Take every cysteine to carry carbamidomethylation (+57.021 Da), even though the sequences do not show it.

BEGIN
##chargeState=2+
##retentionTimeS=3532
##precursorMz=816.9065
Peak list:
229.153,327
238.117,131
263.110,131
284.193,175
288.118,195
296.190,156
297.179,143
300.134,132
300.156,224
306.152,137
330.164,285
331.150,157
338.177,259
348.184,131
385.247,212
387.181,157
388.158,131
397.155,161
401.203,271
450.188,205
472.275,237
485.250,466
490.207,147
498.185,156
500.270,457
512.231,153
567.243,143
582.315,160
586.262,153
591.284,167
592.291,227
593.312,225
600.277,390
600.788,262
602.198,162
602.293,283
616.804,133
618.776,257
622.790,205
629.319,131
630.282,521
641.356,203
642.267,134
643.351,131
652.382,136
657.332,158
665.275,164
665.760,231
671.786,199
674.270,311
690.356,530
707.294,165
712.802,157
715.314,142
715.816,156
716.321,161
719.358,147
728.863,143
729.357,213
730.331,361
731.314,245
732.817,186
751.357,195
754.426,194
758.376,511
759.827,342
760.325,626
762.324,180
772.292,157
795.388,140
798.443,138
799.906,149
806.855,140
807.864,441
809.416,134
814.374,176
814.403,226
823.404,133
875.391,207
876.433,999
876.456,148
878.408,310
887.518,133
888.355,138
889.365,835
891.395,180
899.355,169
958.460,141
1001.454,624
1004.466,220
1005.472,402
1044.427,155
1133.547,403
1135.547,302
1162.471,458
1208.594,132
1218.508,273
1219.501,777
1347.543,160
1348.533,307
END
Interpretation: ITDAVQEWVMNQAK, probability 0.99
Calculated monoisotopic mass: 1631.7977 Da | Error: +0.4 ppm | Bonds covered: 7 of 13 | Residues the ladder does not order: I1-D3, M10-K14
Interpreted peaks: 330.164: b3; 401.203: b4; 472.275: a5; 500.270: b5; 591.284: y5; 616.804: y10++; 690.356: y6; 751.357: y13-H2O++; 876.433: y7; 1005.472: y8; 1133.547: y9

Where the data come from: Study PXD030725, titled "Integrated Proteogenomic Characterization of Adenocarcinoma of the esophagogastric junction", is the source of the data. The biological material was derived from Homo sapiens. Sample conditions: material: esophagogastric junction tissue. Digestion enzyme: trypsin. Instrument of acquisition: autoflex.